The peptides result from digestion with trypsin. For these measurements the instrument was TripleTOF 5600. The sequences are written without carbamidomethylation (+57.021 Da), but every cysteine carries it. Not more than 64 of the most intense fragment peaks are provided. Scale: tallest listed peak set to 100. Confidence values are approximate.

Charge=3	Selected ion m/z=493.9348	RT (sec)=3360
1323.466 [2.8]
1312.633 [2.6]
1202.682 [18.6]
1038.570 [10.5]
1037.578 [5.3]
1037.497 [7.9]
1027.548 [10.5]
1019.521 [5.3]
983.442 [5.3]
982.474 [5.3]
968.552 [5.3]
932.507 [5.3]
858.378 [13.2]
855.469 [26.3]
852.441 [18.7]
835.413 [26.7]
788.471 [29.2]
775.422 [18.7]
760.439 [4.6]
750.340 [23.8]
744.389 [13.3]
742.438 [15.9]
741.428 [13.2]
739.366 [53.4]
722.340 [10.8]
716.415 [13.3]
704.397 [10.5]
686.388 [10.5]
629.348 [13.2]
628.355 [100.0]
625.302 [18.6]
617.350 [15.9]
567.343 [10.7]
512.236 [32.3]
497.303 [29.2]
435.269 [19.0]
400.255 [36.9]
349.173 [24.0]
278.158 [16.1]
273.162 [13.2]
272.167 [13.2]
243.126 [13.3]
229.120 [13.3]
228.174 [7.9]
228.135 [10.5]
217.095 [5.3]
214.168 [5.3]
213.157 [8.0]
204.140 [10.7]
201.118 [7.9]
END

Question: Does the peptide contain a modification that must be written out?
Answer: Negative.

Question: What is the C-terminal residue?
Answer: Lysine, written K.

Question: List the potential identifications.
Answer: KTGLPMINLYSDK, very high, 99%

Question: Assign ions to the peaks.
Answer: 228.14 is internal IN, 349.17 is y3+, 400.26 is b4+, 497.30 is b5+, 512.24 is y4+, 628.36 is b6+, 722.34 is y6-NH3+, 739.37 is y6+, 741.43 is b7+, 835.41 is y7-NH3+, 852.44 is y7+, 855.47 is b8+, 968.55 is b9+

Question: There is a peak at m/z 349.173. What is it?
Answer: Ion y3+ is the peak at m/z 349.173: the last 3 residues (SDK), charge 1+.

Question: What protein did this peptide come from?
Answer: Uncharacterized protein (GSONMT00055214001, A0A060X318), residues 257 to 269; it is shared, with other genes numbering 3.

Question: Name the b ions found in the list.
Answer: b4, b5, b6, b7, b8 and b9.